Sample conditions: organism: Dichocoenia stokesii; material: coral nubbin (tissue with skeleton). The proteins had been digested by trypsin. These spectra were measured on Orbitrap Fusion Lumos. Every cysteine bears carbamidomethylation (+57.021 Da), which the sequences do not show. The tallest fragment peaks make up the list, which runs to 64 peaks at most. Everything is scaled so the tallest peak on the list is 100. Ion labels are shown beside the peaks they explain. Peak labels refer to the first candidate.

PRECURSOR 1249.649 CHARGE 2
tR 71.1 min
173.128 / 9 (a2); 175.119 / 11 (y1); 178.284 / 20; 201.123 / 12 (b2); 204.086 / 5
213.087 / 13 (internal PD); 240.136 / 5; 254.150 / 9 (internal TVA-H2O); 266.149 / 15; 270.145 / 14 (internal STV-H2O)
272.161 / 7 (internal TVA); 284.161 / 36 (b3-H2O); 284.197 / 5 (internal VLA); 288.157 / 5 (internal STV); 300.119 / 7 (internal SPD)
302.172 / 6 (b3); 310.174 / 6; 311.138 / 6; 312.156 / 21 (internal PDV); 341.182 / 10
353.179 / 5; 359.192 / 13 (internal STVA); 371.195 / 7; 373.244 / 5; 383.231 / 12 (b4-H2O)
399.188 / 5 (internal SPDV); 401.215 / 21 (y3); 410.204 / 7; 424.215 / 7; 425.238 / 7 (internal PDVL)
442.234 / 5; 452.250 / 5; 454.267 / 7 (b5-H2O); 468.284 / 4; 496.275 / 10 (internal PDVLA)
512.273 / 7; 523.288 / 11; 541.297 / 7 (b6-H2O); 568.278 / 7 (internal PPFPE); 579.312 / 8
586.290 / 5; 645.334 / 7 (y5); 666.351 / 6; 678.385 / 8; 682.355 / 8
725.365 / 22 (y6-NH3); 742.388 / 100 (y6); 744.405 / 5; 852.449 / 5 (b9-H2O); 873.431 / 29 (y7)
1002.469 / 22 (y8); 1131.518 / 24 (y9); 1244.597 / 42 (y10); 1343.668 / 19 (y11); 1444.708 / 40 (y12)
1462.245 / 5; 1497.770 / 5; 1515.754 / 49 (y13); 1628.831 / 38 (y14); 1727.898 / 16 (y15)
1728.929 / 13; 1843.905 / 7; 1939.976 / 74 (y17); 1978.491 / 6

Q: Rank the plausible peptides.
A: LSTVASPDVLATVLEEMPPFPER - 99%

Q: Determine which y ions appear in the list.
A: y1, y3, y5, y6, y7, y8, y9, y10, y11, y12, y13, y14, y15 and y17.

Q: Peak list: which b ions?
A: b2 and b3.